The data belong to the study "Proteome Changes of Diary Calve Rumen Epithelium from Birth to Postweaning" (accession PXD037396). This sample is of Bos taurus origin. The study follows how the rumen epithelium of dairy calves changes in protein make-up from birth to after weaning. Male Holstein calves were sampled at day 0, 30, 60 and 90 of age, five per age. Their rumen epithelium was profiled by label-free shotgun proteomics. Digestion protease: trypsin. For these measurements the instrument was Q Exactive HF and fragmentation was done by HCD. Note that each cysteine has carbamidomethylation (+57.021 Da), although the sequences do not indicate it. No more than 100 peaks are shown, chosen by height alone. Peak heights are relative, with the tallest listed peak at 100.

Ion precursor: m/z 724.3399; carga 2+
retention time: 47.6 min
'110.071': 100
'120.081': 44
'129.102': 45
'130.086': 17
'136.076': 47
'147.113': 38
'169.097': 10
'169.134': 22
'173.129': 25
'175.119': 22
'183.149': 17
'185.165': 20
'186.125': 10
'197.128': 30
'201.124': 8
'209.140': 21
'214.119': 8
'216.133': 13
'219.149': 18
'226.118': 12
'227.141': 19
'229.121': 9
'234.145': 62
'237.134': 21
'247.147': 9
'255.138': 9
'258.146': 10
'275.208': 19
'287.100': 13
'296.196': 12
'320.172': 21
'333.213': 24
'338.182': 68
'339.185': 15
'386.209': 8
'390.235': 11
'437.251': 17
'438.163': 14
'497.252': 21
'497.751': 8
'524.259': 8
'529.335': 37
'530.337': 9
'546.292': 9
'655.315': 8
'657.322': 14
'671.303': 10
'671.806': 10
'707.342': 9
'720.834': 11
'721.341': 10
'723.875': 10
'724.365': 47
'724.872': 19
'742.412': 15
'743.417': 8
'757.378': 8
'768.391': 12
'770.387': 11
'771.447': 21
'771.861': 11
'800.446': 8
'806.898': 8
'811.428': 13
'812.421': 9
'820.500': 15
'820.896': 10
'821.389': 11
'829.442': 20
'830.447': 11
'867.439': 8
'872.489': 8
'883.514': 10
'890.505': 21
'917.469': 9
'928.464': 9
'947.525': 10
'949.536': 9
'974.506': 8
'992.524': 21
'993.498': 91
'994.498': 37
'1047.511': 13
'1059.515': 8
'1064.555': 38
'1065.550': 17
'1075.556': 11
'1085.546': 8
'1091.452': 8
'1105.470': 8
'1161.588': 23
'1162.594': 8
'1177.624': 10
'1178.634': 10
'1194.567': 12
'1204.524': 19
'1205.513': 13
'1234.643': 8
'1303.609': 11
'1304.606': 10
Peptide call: N(deam)GNPAPQIMWYR
Confidence: 65%
Close rivals: NGN(deam)PAPQIMWYR, probability 30%
Organism: Bos taurus; Neutral mass: 1446.665 Da
What each peak is under the best match: 136.08: Imm-Y, 175.12: y1, 287.10: b3, 320.17: y2-H2O, 338.18: y2, 339.19: y2 isotope, 438.16: b5-NH3, 497.25: y7++, 497.75: y7++ isotope, 524.26: y3, 655.32: y4, 768.39: y5, 993.50: y7, 994.50: y7 isotope, 1047.51: y8-NH3, 1064.56: y8, 1065.55: y8 isotope, 1161.59: y9, 1162.59: y9 isotope